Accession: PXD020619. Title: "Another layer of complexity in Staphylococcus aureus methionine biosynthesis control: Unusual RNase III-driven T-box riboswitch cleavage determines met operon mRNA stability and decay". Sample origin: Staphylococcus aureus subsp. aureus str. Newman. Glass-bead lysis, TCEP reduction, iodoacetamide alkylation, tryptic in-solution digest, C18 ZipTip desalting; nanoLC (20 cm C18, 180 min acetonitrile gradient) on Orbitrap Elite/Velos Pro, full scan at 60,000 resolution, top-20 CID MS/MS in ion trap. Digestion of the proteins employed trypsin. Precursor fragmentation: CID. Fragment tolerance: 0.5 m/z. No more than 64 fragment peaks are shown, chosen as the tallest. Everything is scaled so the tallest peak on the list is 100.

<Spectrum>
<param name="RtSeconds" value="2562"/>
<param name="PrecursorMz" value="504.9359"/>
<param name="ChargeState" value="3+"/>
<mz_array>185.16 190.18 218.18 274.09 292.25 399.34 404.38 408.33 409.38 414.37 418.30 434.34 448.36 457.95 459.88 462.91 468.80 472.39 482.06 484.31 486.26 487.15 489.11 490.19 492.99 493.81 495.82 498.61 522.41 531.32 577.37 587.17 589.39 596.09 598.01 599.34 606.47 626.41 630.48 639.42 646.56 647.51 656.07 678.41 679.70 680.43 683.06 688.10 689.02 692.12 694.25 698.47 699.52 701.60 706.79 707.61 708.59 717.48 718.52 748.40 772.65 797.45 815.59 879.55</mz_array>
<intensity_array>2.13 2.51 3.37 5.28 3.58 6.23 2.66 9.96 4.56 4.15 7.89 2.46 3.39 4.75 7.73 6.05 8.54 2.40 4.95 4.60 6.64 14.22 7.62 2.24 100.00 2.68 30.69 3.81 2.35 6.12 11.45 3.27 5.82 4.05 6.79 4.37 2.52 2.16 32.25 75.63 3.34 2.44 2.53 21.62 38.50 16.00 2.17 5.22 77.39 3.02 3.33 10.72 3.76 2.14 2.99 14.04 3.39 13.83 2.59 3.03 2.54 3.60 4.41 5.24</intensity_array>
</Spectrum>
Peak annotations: y11++ (689.02), y10++ (639.42), y10-H2O++ (630.48), y5 (678.41), y4 (577.37), b6 (698.47), y6++ (408.33), b8++ (468.80), y7++ (457.95), y6 (815.59), b5 (599.34), y3 (414.37), b6 iso1 (699.52), b4-H2O (434.34), y1 (185.16)
ID: K[Label:13C(6)15N(2)]VSEFVHTYTQR[Label:13C(6)15N(4)] - confident
PTMs: a heavy SILAC label on K1 and a heavy SILAC label on R12 | Calculated monoisotopic mass: 1511.7851 Da | Share of listed intensity explained: 41% | Protein: Uroporphyrinogen decarboxylase (hemE, A6QI15) | Protein's organism: Staphylococcus aureus | Order not shown by the fragments: S3-F5, T10-Q11